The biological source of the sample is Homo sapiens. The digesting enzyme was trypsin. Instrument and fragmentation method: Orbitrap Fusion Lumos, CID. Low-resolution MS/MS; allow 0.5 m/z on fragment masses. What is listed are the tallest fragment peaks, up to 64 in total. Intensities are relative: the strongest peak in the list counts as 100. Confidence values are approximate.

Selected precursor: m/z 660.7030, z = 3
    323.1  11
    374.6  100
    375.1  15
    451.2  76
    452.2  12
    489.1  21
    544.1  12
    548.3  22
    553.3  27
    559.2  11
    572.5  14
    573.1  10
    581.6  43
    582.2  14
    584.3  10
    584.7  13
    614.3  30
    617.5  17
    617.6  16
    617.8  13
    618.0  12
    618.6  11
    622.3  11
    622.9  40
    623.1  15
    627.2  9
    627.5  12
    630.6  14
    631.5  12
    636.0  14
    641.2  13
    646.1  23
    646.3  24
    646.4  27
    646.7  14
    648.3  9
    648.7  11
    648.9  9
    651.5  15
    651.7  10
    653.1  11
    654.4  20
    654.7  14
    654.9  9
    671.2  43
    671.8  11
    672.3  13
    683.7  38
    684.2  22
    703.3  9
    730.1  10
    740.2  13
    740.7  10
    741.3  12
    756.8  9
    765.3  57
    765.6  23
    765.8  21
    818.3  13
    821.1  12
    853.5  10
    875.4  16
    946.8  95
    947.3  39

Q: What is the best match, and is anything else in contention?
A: [+304.2071]-ALSTGEK[+114.0317]GFGYK[+304.2071] (confidence 90%)

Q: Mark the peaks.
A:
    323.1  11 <unknown>
    374.6  100 <unknown>
    375.1  15 <unknown>
    451.2  76 <y1>
    452.2  12 <y1 iso1>
    489.1  21 <unknown>
    544.1  12 <unknown>
    548.3  22 <a3>
    553.3  27 <b7++>
    559.2  11 <unknown>
    572.5  14 <unknown>
    573.1  10 <unknown>
    581.6  43 <b8++>
    582.2  14 <unknown>
    584.3  10 <unknown>
    584.7  13 <unknown>
    614.3  30 <y2>
    617.5  17 <unknown>
    617.6  16 <unknown>
    617.8  13 <unknown>
    618.0  12 <unknown>
    618.6  11 <unknown>
    622.3  11 <unknown>
    622.9  40 <unknown>
    623.1  15 <unknown>
    627.2  9 <unknown>
    627.5  12 <unknown>
    630.6  14 <unknown>
    631.5  12 <unknown>
    636.0  14 <unknown>
    641.2  13 <unknown>
    646.1  23 <unknown>
    646.3  24 <unknown>
    646.4  27 <unknown>
    646.7  14 <unknown>
    648.3  9 <unknown>
    648.7  11 <unknown>
    648.9  9 <unknown>
    651.5  15 <unknown>
    651.7  10 <unknown>
    653.1  11 <unknown>
    654.4  20 <unknown>
    654.7  14 <unknown>
    654.9  9 <unknown>
    671.2  43 <y3>
    671.8  11 <unknown>
    672.3  13 <unknown>
    683.7  38 <b10++>
    684.2  22 <unknown>
    703.3  9 <unknown>
    730.1  10 <unknown>
    740.2  13 <unknown>
    740.7  10 <unknown>
    741.3  12 <unknown>
    756.8  9 <unknown>
    765.3  57 <b11++>
    765.6  23 <unknown>
    765.8  21 <unknown>
    818.3  13 <unknown>
    821.1  12 <unknown>
    853.5  10 <unknown>
    875.4  16 <y5>
    946.8  95 <unknown>
    947.3  39 <unknown>

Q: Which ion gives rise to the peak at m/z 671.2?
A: m/z 671.2: y3, the last 3 residues (GYK), charge 1+.

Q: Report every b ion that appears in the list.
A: b7, b8, b10 and b11.